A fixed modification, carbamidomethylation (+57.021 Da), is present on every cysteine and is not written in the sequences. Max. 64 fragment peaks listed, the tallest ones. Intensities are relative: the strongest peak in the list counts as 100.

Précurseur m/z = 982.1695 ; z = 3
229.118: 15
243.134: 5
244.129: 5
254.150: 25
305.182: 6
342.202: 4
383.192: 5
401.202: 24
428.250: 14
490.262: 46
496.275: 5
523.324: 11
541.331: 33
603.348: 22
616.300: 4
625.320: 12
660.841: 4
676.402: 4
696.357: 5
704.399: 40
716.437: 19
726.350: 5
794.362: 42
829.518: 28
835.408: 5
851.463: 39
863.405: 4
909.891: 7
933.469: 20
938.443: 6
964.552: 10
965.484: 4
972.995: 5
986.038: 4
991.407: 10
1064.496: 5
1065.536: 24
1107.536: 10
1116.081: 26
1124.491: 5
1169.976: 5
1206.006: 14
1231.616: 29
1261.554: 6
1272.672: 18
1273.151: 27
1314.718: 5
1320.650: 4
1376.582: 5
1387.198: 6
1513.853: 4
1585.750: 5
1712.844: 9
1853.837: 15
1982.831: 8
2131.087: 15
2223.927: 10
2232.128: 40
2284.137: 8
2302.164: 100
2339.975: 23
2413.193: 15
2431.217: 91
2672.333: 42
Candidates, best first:
- ATVELEATCNLNDAKEEQVLLLGQTGK, 0.90
Modified residues: only the fixed ones; Backbone bonds with an ion: 12 of 26; Observed mass: 2943.487 Da
Fragment assignments:
mz,ion
305.18,y3
490.26,y5
603.35,y6
716.44,y7
829.52,y8
1314.72,y12
1513.85,y14
1065.54,y19²⁺
1116.08,y20²⁺
2302.16,y21
2431.22,y22
1272.67,y23²⁺
401.20,b4
1320.65,b24²⁺
1107.54,y20-NH3²⁺
2284.14,y21-H2O
2413.19,y22-H2O
254.15,b3-H2O
383.19,b4-H2O
496.28,b5-H2O
625.32,b6-H2O
696.36,b7-H2O
229.12,int(VE)
243.13,int(EL)
342.20,int(VEL)

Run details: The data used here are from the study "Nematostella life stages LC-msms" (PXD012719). The sample derives from Nematostella vectensis. The peptides result from digestion with trypsin. Instrument for these spectra: Q Exactive. The software merged each recognised isotope cluster into one peak at charge 1.